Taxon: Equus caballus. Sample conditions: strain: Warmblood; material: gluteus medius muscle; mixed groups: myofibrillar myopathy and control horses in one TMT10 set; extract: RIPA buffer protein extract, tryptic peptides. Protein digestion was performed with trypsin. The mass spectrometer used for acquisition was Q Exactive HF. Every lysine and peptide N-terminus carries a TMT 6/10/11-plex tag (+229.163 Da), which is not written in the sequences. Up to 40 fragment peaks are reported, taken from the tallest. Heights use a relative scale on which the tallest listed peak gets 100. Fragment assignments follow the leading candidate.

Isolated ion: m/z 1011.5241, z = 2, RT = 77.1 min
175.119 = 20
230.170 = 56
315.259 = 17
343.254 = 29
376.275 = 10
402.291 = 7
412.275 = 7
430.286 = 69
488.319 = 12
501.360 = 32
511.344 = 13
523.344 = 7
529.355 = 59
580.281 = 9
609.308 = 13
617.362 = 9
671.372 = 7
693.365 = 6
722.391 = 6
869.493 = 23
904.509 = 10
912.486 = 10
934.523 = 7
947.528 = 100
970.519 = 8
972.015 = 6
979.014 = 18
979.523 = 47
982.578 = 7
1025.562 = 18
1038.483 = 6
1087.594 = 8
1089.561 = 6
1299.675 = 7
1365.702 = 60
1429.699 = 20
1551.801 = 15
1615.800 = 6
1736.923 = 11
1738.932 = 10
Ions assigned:
175.12,y1 +R
488.32,y4 +LSL
617.36,y5 +E
343.25,b1 +L
430.29,b2 +S
529.36,b3 +V
869.49,b6 +PQD
982.58,b7 +L
1089.56,y9-64
1429.70,y12-64
1615.80,y14-64
412.28,b2-18
511.34,b3-18
315.26,a1
402.29,a2
501.36,a3
979.52,parent-64^2+
230.17,whole tag
Sequence: LSVPQDLM(ox)M(ox)EELSLR (firm, 99%)
Molecular formula: C83[13C]4H149N20[15N]O29S2; Error: -2.0 ppm; Explained intensity: 55%; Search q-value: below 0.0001; Precursor neutral mass: 2021.034 Da; Order not fixed by the main ion series: P4-D6, M8-E10, L12-L14